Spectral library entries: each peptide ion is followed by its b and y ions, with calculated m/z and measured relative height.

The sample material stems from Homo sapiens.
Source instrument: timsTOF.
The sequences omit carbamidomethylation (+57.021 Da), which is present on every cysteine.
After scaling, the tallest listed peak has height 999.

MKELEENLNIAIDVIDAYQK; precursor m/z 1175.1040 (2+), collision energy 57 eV
502.2694 296 b4
509.2718 814 y4
624.2988 83 y5
737.3828 398 y6
836.4512 712 y7
951.4782 444 y8
1064.5623 564 y9
1135.5994 694 y10
1214.6085 999 b10

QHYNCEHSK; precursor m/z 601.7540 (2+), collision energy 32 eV
429.1881 479 b3
500.2463 414 y4
543.2310 999 b4
660.2770 319 y5
774.3199 680 y6
937.3832 431 y7
1056.3953 65 b8

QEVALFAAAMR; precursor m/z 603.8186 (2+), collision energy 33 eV
357.1768 223 b3
377.1966 315 y3
428.2140 267 b4
448.2337 416 y4
519.2708 999 y5
666.3392 688 y6
779.4233 460 y7
830.4407 267 b8
850.4604 535 y8
949.5288 460 y9
1078.5714 48 y10

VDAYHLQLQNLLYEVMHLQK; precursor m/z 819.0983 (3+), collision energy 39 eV
378.2153 599 y6 2+
414.2060 584 b7 2+
470.7480 999 b8 2+
524.2682 621 y8 2+
525.3143 629 y4
534.7773 599 b9 2+
580.8102 710 y9 2+
586.2620 414 b5
591.7988 570 b10 2+
648.3408 363 b11 2+
656.3549 340 y5
699.3461 281 b6
755.4233 525 y6
786.4145 651 b13 2+
827.4046 289 b7
884.4658 821 y7
900.4700 437 b15 2+
940.4887 429 b8
1047.5292 333 y8
1068.5472 414 b9
1155.0909 459 b19 2+
1160.6133 296 y9
1182.5902 859 b10
1295.6743 474 b11
1387.7402 185 y11

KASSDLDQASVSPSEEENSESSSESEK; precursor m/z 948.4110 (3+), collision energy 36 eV
363.1874 335 y3
489.2303 288 b5
502.2382 371 b10 2+
542.2255 118 y10 2+
551.7724 350 b11 2+
579.2620 93 y5
595.2884 999 b12 2+
602.3144 46 b6
717.3414 46 b7
751.8521 679 b15 2+
753.3261 263 y7
827.8317 335 y15 2+
871.3478 520 y16 2+
882.3687 345 y8
916.4371 304 b9
937.9161 242 b18 2+
969.4007 206 y9
981.4322 371 b19 2+
1102.5375 211 b11
1189.5696 433 b12
1241.0228 510 b24 2+

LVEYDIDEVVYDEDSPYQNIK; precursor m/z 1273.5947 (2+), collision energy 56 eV
260.1969 515 y2
342.2024 597 b3
374.2398 559 y3
502.2984 567 y4
505.2657 440 b4
620.2926 671 b5
733.3767 611 b6
762.4145 574 y6
848.4036 708 b7
849.4465 395 y7
964.4734 999 y8
977.4462 149 b8
1076.5146 649 b9
1093.5160 328 y9
1175.5830 649 b10
1208.5430 261 y10
1371.6063 537 y11
1453.6733 216 b12
1470.6747 477 y12

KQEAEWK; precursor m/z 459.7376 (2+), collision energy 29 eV
333.1921 999 y2
386.2034 421 b3
457.2405 567 b4
533.2719 58 y4
586.2831 584 b5
662.3144 526 y5
772.3624 269 b6
790.3730 280 y6

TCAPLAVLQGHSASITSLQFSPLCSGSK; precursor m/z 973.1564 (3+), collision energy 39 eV
262.0856 390 b2
291.1663 573 y3
333.1227 536 b3
378.1983 426 y4
538.2289 317 y5
543.2595 378 b5
614.2966 195 b6
618.3137 432 b12 2+
713.3651 268 b7
748.3658 329 y7
753.8903 639 b15 2+
804.4141 755 b16 2+
826.4492 384 b8
835.3978 877 y8
904.4722 378 b18 2+
954.5077 451 b9
968.5015 329 b19 2+
982.4662 329 y9
982.4807 999 y19 2+
1085.5518 505 b21 2+
1103.0520 195 y21 2+
1110.5248 268 y10
1148.5881 305 b11
1152.5863 512 y22 2+
1235.6201 256 b12
1408.7072 542 y27 2+

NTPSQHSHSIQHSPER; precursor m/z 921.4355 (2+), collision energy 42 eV
488.2463 555 y4
625.3052 851 y5
665.3002 641 b6
752.3322 900 b7
753.3638 592 y6
953.4799 999 y8
976.4232 284 b9
1089.5072 691 b10
1090.5388 567 y9
1314.6298 679 y11

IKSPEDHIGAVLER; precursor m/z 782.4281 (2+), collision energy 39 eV
555.3137 914 b5
644.3726 203 y6
757.4567 999 y7
807.3995 999 b7
894.5156 390 y8
1009.5425 847 y9
1138.5851 339 y10
1235.6378 474 y11

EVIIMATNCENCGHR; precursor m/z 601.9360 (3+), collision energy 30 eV
342.2024 598 b3
386.6614 999 y6 2+
529.2300 197 y4
574.2220 966 y9 2+
586.3269 884 b5
609.7406 631 y10 2+
643.2729 639 y5
675.2608 917 y11 2+
731.8029 917 y12 2+
772.3155 442 y6
788.3448 761 y13 2+
837.8791 696 y14 2+
932.3461 147 y7
1032.4852 156 b9
1046.3890 639 y8
1147.4368 328 y9
1218.4739 205 y10
1349.5144 311 y11

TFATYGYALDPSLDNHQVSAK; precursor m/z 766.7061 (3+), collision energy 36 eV
249.1234 686 b2
320.1605 949 b3
421.2082 878 b4
584.2715 959 b5
598.3069 979 y11 2+
712.3624 726 y13 2+
747.8810 747 y14 2+
783.4108 484 y7
829.4127 596 y15 2+
857.9234 585 y16 2+
875.3934 999 b8
898.4377 242 y8
939.4551 656 y17 2+
988.4775 474 b9
989.9789 646 y18 2+
1025.4974 898 y19 2+
1098.5538 464 y10
1103.5044 242 b10
1195.6066 757 y11
1310.6335 333 y12
1423.7175 515 y13